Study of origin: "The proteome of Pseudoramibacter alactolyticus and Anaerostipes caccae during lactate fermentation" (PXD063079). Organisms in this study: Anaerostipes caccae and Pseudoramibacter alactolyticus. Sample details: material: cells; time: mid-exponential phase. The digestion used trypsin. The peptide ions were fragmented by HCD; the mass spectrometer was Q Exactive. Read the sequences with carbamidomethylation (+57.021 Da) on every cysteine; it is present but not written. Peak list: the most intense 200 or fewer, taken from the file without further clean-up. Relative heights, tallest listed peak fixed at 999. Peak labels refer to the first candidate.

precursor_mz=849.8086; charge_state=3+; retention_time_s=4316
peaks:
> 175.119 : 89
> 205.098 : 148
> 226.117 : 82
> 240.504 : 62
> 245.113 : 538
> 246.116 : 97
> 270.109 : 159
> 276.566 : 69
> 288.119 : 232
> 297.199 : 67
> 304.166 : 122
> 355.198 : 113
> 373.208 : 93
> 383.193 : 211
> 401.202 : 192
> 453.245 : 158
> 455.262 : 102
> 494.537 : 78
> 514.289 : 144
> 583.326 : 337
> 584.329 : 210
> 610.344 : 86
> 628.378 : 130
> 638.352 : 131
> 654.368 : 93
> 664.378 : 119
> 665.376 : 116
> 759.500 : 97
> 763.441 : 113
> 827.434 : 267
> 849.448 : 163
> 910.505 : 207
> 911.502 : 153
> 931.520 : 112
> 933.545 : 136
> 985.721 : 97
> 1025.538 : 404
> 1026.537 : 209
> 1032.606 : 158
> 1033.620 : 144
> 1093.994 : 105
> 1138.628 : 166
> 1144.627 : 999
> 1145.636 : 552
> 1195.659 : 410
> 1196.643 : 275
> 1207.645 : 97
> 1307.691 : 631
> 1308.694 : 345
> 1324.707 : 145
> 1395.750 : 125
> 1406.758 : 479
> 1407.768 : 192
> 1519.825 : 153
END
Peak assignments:
175.12 → y1
270.11 → b3-18
288.12 → b3
373.21 → a4
383.19 → b4-18
401.20 → b4
514.29 → b5
1144.63 → y10
1145.64 → y10 iso1
1307.69 → y11
1308.69 → y11 iso1
1406.76 → y12
1407.77 → y12 iso1
What it could be:
1) ADTLIVGGTSLIVYPAAGLIHYFR: 90%
PTMs: none
Explained intensity: 40%
Bonds covered: 7 of 23
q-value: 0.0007
Measured neutral mass: 2546.404 Da
Residues the ladder does not order: A1-T3, V6-I12, P15-F23